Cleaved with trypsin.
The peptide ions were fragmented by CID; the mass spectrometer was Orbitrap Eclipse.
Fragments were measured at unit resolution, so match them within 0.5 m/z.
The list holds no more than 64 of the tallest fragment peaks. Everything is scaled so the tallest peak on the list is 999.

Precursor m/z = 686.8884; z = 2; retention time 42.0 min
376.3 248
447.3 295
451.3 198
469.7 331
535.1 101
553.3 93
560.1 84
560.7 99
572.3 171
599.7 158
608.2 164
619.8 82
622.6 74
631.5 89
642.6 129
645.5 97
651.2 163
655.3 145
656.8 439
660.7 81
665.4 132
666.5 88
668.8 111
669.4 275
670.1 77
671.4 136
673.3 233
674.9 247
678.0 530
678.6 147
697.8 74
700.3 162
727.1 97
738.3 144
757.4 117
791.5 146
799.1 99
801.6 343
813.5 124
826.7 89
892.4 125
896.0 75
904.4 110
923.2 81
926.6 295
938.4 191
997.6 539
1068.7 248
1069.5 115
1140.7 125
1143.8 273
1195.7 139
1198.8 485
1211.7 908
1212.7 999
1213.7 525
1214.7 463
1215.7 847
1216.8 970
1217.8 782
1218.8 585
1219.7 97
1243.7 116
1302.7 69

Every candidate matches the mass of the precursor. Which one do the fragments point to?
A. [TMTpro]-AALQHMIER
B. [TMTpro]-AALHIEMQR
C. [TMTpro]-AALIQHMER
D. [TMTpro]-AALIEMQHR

Candidate C: [TMTpro]-AALIQHMER.

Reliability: 0.99
Peak assignments: 572.3: y4 | 700.3: y5 | 813.5: y6 | 926.6: y7 | 997.6: y8 | 376.3: b1 | 447.3: b2 | 801.6: b5 | 1198.8: b8 | 645.5: a4 | 678.0: precursor-H2O 2+